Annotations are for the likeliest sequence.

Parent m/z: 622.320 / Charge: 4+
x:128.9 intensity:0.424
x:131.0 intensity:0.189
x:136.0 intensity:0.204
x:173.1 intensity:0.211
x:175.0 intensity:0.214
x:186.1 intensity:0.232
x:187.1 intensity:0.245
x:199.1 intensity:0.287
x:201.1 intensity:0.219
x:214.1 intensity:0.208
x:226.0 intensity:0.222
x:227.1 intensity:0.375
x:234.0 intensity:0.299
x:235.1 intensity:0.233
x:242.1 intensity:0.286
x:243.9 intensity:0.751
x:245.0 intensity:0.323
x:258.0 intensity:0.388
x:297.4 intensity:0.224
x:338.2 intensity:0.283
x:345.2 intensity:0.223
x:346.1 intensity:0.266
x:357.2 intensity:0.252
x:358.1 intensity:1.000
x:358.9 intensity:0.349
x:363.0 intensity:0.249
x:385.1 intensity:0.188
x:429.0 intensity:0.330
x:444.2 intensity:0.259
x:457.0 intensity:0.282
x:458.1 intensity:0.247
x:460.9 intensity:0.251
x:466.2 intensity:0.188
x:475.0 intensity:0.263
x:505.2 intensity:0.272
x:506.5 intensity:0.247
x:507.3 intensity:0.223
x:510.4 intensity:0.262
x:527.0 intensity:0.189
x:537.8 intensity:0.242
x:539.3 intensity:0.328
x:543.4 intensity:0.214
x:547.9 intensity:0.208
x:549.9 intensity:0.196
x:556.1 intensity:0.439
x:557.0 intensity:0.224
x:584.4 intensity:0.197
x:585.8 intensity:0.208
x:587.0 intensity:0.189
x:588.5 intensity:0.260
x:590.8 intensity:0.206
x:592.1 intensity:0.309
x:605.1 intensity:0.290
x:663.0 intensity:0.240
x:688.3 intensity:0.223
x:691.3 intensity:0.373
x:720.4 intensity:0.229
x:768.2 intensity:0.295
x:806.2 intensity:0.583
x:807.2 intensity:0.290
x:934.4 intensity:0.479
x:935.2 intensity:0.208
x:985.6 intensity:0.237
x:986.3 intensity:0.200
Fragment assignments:
- 128.9: y1-H2O
- 186.1: b2
- 234.0: y2
- 346.1: y6++ or y3-NH3
- 363.0: y3
- 556.1: b10++
- 592.1: y5
- 688.3: y12++
- 691.3: y6
- 720.4: b13++
- 806.2: y7
- 807.2: y7 iso1
- 934.4: y8
- 935.2: y8 iso1
Possible peptides:
- KGNKEPNPM[Oxidation]VQLSIQDVTQESK (near certain)
PTMs: oxidation on M9
Chemical formula: C104H176N30O38S
Matched intensity: 25%
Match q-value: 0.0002
From protein: Extended synaptotagmin-1 (ESYT1, Q9BSJ8)
Neutral mass: 2485.251 Da
Stretches of unproven order: K1-G2, N3-V10, Q11-S13, T18-Q19, S21-K22

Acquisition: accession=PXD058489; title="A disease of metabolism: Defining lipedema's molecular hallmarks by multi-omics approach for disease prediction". Origin (species): Homo sapiens. Experimental condition: run type: fraction series; material: subcutaneous adipose tissue; fraction: gel slice 1. Digestion protease: trypsin. MS used: Orbitrap Fusion Lumos. Expect fragment mass errors of up to 0.5 m/z.